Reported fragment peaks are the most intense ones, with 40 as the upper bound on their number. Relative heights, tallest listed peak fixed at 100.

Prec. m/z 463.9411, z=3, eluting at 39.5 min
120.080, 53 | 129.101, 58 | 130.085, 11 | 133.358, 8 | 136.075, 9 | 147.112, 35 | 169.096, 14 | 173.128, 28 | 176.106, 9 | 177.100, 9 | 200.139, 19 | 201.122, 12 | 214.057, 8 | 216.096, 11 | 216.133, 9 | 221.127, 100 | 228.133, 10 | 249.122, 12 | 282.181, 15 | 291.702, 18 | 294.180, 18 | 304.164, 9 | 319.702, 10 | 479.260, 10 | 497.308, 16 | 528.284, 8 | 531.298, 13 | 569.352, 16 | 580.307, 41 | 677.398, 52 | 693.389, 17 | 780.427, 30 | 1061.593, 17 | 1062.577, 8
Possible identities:
  LSKPAISLTNAFK: 99%
Modifications: none; Molecular formula: C64H108N16O18; Calculated mass: 1388.8028 Da; Precursor error: -0.9 ppm; Matched intensity: 57%; Backbone bonds with an ion: 9 of 12; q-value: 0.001; Organism: Caenorhabditis elegans; Residues the ladder does not order: L1-S2, P4-A5, N10-A11
Fragment ions: 129.101 y1-H2O | 120.080 imm. F | 580.307 y5 | 147.112 y1 | 780.427 y7 | 173.128 a2 | 294.180 y2 | 1061.593 y10 | 693.389 y6 | 497.308 b5 | 282.181 internal PAI | 169.096 internal PA | 531.298 y10++ | 201.122 b2 | 130.085 y1-NH3 | 216.096 internal TN | 479.260 y4 | 216.133 internal SK

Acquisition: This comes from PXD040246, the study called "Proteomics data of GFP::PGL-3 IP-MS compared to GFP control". The sample comes from Caenorhabditis elegans. Immunoprecipitation-mass spectrometry was used to identify protein components of PGL granules in heat-stressed Caenorhabditis elegans embryos. GFP::PGL-3 was pulled down with GFP-Trap beads from extracts of embryos grown at 26 °C and compared with a GFP-only control pull-down. Digestion was done with trypsin. Fragmentation by HCD; spectra measured on Orbitrap Exploris 480.